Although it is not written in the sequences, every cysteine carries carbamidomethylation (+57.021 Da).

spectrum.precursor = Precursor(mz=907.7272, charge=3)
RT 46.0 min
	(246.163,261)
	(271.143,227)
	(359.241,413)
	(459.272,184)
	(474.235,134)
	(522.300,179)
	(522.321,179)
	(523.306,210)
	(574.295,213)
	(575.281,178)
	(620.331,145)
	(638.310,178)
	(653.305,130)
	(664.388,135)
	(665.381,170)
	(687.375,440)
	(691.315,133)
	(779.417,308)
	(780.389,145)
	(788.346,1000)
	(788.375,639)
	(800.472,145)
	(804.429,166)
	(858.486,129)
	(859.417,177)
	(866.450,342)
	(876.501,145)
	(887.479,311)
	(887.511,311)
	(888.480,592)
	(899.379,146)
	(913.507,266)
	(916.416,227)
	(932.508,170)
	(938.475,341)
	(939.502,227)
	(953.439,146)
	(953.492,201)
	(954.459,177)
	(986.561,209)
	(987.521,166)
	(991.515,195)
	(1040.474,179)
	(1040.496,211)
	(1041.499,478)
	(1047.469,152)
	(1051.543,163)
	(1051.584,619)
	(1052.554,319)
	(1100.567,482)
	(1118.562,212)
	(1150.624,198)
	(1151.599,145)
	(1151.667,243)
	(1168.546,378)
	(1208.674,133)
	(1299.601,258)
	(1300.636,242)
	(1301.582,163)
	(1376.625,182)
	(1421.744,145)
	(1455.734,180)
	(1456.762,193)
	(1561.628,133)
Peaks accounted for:
- 691.315: y7
- 788.346: y8
- 916.416: y9
- 1047.469: y10
- 1376.625: y13
- 653.305: b6
- 1561.628: b14
- 899.379: y9-NH3
What it could be: {"M[Oxidation]FTSGIDLM[Oxidation]DMASELMQPSGDDAAR": "40%", "MFTSGIDLM[Oxidation]DM[Oxidation]ASELMQPSGDDAAR": "30%", "M[Oxidation]FTSGIDLMDM[Oxidation]ASELMQPSGDDAAR": "15%"}
Protein's organism: Mus musculus

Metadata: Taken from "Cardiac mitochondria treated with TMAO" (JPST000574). Origin (species): Mus musculus. Cardiac mitochondrial fractions; SDS-PAGE lanes cut into 7 sections, in-gel trypsin digestion; nano-LC (ChromeXP C18 chip, trap and elute, 40 min gradient) coupled to TripleTOF 5600+ via nano-ESI, duplicate injections. The sample: run type: fraction series; material: cardiac mitochondria; extract: SDS-PAGE in-gel tryptic digest. The digesting enzyme was trypsin. The data come from TripleTOF 5600.